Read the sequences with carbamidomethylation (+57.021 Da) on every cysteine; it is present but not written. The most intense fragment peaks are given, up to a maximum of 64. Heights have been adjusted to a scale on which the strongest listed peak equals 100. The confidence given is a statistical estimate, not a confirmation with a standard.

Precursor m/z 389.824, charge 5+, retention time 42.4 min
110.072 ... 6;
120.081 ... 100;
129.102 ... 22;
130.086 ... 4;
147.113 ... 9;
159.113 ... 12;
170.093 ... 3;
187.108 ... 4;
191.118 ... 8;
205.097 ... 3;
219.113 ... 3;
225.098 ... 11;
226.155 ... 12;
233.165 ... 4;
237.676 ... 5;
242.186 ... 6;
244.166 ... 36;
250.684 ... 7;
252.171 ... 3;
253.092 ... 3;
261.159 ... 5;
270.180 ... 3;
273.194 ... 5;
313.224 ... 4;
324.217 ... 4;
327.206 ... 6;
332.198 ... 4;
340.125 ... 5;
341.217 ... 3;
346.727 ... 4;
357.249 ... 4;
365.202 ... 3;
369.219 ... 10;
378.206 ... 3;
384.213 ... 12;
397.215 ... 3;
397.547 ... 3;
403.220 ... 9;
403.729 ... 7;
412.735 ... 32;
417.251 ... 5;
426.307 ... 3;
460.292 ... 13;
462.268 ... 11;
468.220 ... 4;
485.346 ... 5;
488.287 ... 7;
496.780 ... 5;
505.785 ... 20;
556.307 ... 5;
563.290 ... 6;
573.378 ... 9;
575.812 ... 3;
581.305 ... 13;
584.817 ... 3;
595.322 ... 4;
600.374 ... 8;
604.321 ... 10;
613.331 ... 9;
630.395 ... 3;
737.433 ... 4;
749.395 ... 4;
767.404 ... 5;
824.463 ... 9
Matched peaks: immonium H (110.072) | immonium F (120.081) | y1-H2O (129.102) | y1-NH3 (130.086) | y1 (147.113) | int SV-CO (159.113) | int SV (187.108) | int FA-CO (191.118) | int FG (205.097) | int FA (219.113) | int SH (225.098) | y2-H2O (226.155) | int LF-CO (233.165) | b2 (242.186) | y2 (244.166) | int HD (253.092) | int LF (261.159) | int LFA (332.198) | int SHD (340.125) | y3 (357.249) | y6^2+ (369.219) | y7-H2O^2+ (403.729) | y7^2+ (412.735) | int KLFA (460.292) | y8^2+ (462.268) | int SHDK (468.220) | y4 (485.346) | y9-H2O^2+ (496.780) | y9^2+ (505.785) | y10^2+ (556.307) | b5 (573.378) | y11-H2O^2+ (575.812) | y11^2+ (584.817) | y5 (600.374) | y12-H2O^2+ (604.321) | y12^2+ (613.331) | y6 (737.433) | y7 (824.463)
Best match: LKLFAFGGTSVSHDKLPK
Chance of being right: 99%
Elemental formula: C91H145N23O24
Cleavages seen: 14 of 17
Protein: Ectoderm-neural cortex protein 1 (ENC1, O14682)
Position in protein: 444-461
Precursor neutral mass: 1944.084 Da

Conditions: Sample source (organism): Homo sapiens. Protein cleavage by trypsin. The technique used to fragment the peptides was HCD.